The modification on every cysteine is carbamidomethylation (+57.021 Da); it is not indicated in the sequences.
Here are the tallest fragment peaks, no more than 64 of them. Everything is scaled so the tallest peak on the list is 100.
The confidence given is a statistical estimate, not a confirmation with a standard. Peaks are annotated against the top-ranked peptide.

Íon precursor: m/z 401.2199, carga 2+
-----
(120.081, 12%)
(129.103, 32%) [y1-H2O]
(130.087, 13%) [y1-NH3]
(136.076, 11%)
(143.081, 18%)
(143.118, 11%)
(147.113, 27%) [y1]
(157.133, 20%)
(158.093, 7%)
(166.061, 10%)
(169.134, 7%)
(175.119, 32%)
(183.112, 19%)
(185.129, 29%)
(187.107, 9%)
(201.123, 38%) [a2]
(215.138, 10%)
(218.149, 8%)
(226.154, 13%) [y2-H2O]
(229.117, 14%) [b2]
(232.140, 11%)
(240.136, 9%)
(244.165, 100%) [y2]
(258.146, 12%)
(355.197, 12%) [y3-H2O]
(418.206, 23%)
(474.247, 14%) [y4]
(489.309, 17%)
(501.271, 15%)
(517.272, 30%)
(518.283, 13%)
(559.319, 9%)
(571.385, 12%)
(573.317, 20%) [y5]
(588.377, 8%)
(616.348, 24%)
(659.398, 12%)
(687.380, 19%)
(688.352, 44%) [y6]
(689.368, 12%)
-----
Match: LDVTEPK
Certainty: very high, 98%
Mods: none
Molecular formula: C35H60N8O13
Calculated monoisotopic mass: 800.4280 Da
Precursor error: -3.4 ppm
Intensity explained: 43%
Protein match: Obscurin, cytoskeletal calmodulin and titin-interacting RhoGEF (Obscn, A0A0G2JUP3)
Taxon: Rattus norvegicus
Measured neutral mass: 800.425 Da
Order not shown by the fragments: T4-E5

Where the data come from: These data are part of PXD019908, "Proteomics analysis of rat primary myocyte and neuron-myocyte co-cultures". Source species: Rattus norvegicus. Sample conditions: material: neonatal cardiomyocyte and sympathetic neuron co-culture cells; treatment: co-culture with sympathetic stellate neurons. Enzyme: trypsin. Run on Q Exactive.